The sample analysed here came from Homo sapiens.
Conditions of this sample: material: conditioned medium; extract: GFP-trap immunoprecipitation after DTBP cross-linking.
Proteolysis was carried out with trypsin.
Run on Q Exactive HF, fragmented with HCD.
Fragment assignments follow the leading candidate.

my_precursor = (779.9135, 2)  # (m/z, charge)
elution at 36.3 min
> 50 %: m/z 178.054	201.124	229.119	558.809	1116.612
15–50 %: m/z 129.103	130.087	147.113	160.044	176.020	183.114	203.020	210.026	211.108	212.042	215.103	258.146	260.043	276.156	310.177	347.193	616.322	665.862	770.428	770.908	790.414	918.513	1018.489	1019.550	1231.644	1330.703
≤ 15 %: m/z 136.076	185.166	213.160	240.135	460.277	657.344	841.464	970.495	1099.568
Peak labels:
mz,ion
147.113,y1 +K
276.156,y2 +E
347.193,y3 +A
460.277,y4 +L
790.414,y7 +CNL
918.513,y8 +K
1019.550,y9 +T
1116.612,y10 +P
558.809,y10^2
1231.644,y11 +D
616.322,y11^2
1330.703,y12 +V
665.862,y12^2
229.119,b2 +EV
129.103,y1-18
130.087,y1-17
258.146,y2-18
657.344,y12-17^2
211.108,b2-18
310.177,b3-18
201.124,a2
770.908,precursor-18^2
215.103,internal-VD
Proposed sequence: EVVDPTKCNLLAEK
Probability correct: 99%
Mods: none; Elemental formula: C67H115N17O23S; Error: +3.3 ppm; Bonds covered: 10 of 13; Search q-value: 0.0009; Organism: Bos taurus; Neutral mass: 1557.812 Da